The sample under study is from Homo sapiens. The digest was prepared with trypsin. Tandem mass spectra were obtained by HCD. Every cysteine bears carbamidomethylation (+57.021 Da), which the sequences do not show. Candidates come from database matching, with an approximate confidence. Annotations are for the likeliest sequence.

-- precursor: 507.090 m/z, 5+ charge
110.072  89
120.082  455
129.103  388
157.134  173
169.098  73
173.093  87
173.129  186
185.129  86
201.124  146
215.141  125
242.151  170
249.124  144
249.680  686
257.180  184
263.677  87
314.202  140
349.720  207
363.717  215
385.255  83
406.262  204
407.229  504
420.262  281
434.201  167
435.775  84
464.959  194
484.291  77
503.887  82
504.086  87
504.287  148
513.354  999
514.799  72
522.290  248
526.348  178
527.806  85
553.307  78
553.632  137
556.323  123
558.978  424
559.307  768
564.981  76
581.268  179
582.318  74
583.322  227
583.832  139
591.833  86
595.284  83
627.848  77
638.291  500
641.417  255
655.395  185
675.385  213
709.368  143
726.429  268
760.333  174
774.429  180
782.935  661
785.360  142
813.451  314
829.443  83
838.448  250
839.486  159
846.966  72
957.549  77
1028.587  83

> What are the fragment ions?
513.35: y4, 257.18: y4^2+, 641.42: y5 +Q, 957.55: y8 +TSQ, 1028.59: y9 +A, 514.80: y9^2+, 583.32: y10^2+ +H, 675.39: y12^2+ +AL, 782.94: y14^2+ +SQ, 522.29: y14^3+, 846.97: y15^2+ +Q, 564.98: y15^3+, 526.35: b5, 263.68: b5^2+, 655.40: b6 +E, 726.43: b7 +A, 363.72: b7^2+, 420.26: b8^2+ +L, 484.29: b9^2+ +Q, 527.81: b10^2+ +S, 591.83: b11^2+ +Q, 559.31: b16^3+, 129.10: y1-18, 839.49: y7-17, 774.43: y14-17^2+, 838.45: y15-17^2+, 157.13: int AL-28, 173.09: int AT, 185.13: int AL, 242.15: int LQ, 110.07: immonium H

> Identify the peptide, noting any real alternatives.
#1 RKAAVEALQSQALHATSQQPLRK: confident